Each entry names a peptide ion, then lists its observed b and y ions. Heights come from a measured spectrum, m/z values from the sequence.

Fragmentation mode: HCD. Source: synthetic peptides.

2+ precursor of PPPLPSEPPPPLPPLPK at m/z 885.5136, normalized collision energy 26
195.113|50 b_2
244.166|260 y_2
405.250|260 b_4
502.302|20 b_5
526.829|70 y_10^2
551.355|390 y_5
683.392|140 y_13^2
718.377|240 b_7
788.461|140 y_15^2
815.430|20 b_8
836.987|999 y_16^2
955.598|80 y_9
1052.650|440 y_10
1219.672|360 b_12
1365.778|240 y_13
1526.862|110 b_15
1575.915|60 y_15

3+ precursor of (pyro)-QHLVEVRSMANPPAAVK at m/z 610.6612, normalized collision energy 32
147.113|230 y_1
246.181|120 y_2
249.098|999 b_2
291.684|40 y_6^2
317.218|50 y_3
362.182|420 b_3
423.235|20 b_7^2
461.251|100 b_4
466.751|50 b_8^2
485.308|60 y_5
532.271|40 b_9^2
567.790|50 b_10^2
571.311|60 y_11^2
582.361|220 y_6
590.293|70 b_5
620.845|190 y_12^2
624.811|260 b_11^2
673.338|50 b_12^2
685.366|320 y_13^2
689.362|10 b_6
696.404|30 y_7
734.901|410 y_14^2
757.383|20 b_14^2
767.441|30 y_8
791.443|260 y_15^2
932.495|10 b_8
985.514|20 y_10
1063.535|10 b_9
1134.572|20 b_10
1248.615|120 b_11

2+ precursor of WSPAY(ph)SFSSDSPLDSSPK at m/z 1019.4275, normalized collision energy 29
244.166|140 y_2
274.119|40 b_2
331.198|50 y_3
418.230|120 y_4
442.208|20 b_4
533.257|50 y_5
685.238|50 b_5
743.393|150 y_7
830.425|150 y_8
882.872|999 y_16^2
926.388|90 y_17^2
945.452|70 y_9
1032.484|120 y_10
1119.516|230 y_11
1266.585|110 y_12
1353.617|180 y_13
1596.646|30 y_14
1620.625|20 b_14
1667.684|20 y_15
1764.736|20 y_16

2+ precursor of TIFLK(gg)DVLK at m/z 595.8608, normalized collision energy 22
147.113|80 y_1
215.139|549 b_2
260.197|40 y_2
359.265|30 y_3
362.207|180 b_3
474.292|90 y_4
475.292|70 b_4
488.795|999 y_7^2
545.337|40 y_8^2
716.430|220 y_5
717.429|80 b_5
829.514|210 y_6
832.456|20 b_6
931.525|30 b_7
976.583|989 y_7
1044.609|70 b_8

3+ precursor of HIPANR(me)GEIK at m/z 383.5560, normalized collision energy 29
147.113|310 y_1
251.150|649 b_2
260.197|270 y_2
380.714|10 b_7^2
401.233|30 y_7^2
419.240|20 b_4
445.236|100 b_8^2
446.261|20 y_4
449.759|999 y_8^2
501.778|20 b_9^2
506.301|70 y_9^2
730.421|70 y_6
801.458|130 y_7
889.464|10 b_8
898.510|40 y_8

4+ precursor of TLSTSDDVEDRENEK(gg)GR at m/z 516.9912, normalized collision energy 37
175.119|100 y_1
215.139|210 b_2
232.140|110 y_2
302.171|30 b_3
474.278|150 y_3
501.757|320 y_7^2
559.271|400 y_8^2
603.321|70 y_4
623.792|999 y_9^2
673.326|519 y_10^2
717.364|90 y_5
720.305|40 b_7
730.840|450 y_11^2
788.353|310 y_12^2
831.869|799 y_13^2
846.406|70 y_6
882.393|90 y_14^2

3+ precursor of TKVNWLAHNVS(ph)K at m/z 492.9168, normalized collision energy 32
147.113|340 y_1
230.150|999 b_2
329.218|420 b_3
443.261|210 b_4
475.764|70 b_8^2
532.785|130 b_9^2
629.341|779 b_5
742.425|290 b_6
813.462|120 b_7

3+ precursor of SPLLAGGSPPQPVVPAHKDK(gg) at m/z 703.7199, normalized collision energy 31
185.092|160 b_2
298.176|370 b_3
405.217|160 y_6^2
411.260|170 b_4
454.751|50 y_7^2
482.297|120 b_5
504.278|100 y_3
552.812|100 y_9^2
596.340|50 b_7
641.337|170 y_4
665.367|260 y_11^2
683.372|320 b_8
712.374|40 y_5
713.894|849 y_12^2
757.410|50 y_13^2
780.425|50 b_9
809.426|999 y_6
814.431|140 y_15^2
849.950|160 y_16^2
906.492|40 y_17^2
908.495|270 y_7
1005.536|160 b_11
1007.563|80 y_8
1104.616|729 y_9
1201.658|20 b_13
1329.727|130 y_11

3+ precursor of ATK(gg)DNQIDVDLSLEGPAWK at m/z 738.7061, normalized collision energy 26
147.113|190 y_1
173.092|110 b_2
333.192|160 y_2
386.683|80 b_6^2
400.719|20 y_7^2
415.230|100 b_3
443.225|150 b_7^2
500.738|270 b_8^2
501.282|250 y_4
530.257|80 b_4
550.273|70 b_9^2
558.303|859 y_5
607.786|340 b_10^2
644.300|70 b_5
664.328|90 b_11^2
687.346|819 y_6
707.844|90 b_12^2
764.386|60 b_13^2
772.358|460 b_6
800.430|519 y_7
885.442|240 b_7
887.462|999 y_8
900.444|50 y_16^2
1099.538|150 b_9
1115.573|450 y_10
1214.565|300 b_10
1327.649|70 b_11
1329.668|230 y_12
1414.681|50 b_12

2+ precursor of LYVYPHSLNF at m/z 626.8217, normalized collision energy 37
166.086|280 y_1
277.155|999 b_2
280.129|130 y_2
376.223|100 b_3
480.245|60 y_4
617.304|370 y_5
714.357|699 y_6
877.420|170 y_7
976.489|90 y_8
1139.552|50 y_9

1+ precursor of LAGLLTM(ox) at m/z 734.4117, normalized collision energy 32
166.053|410 y_1
185.128|90 b_2
242.150|779 b_3
267.101|999 y_2
355.234|709 b_4
380.185|330 y_3
468.318|90 b_5
493.269|30 y_4
550.291|50 y_5
569.366|50 b_6
621.328|20 y_6